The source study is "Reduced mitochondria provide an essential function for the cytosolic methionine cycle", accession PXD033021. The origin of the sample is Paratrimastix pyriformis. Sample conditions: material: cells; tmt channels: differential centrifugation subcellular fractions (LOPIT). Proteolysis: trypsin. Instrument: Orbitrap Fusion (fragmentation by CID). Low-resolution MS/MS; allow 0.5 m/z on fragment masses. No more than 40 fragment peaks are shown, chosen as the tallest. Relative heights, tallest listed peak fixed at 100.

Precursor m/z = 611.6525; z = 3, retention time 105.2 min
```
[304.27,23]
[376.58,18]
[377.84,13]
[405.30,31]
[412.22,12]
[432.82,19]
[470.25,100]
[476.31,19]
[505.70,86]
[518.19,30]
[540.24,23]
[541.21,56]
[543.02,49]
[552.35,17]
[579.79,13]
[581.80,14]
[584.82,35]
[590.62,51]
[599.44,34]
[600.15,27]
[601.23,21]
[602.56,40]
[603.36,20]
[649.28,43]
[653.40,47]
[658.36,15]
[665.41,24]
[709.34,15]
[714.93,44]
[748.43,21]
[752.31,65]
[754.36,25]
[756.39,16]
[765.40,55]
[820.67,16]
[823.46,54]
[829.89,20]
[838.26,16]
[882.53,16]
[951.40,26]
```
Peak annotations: {"y(2) +ER": 304.27, "y(3) +T": 405.30, "y(4) +L": 518.19, "y(5) +M(ox)": 665.41, "y(6) +S": 752.31, "y(7) +A": 823.46, "y(7)++": 412.22, "y(9) +GA": 951.40, "y(9)++": 476.31, "y(11)++ +TQ": 590.62, "b(3) +(tmt)-FYI": 653.40, "b(4) +T": 754.36, "b(5) +Q": 882.53, "b(7)++ +GA": 505.70, "b(8)++ +A": 541.21, "b(9)++ +S": 584.82, "b(10)++ +M(ox)": 658.36, "b(11)++ +L": 714.93, "b(12)++ +T": 765.40, "b(13)++ +E": 829.89, "y(11)-H2O++": 581.80, "b(10)-H2O++": 649.28, "b(12)-H2O++": 756.39, "b(2) or y(10)++": 540.24}
Call: (tmt)-FYITQGAASM(ox)LTER
Probability: 0.99
Alternative assignments: -
PTMs: a TMT 6/10/11-plex tag on the N-terminus and oxidation on M10 | Elemental formula: C78[13C]4H130N19[15N]O25S | Calculated mass: 1831.9341 Da | Intensity explained: 65% | Cleavages seen: 10 of 13 | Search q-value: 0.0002 | Taxon: Paratrimastix pyriformis | Observed mass: 1831.936 Da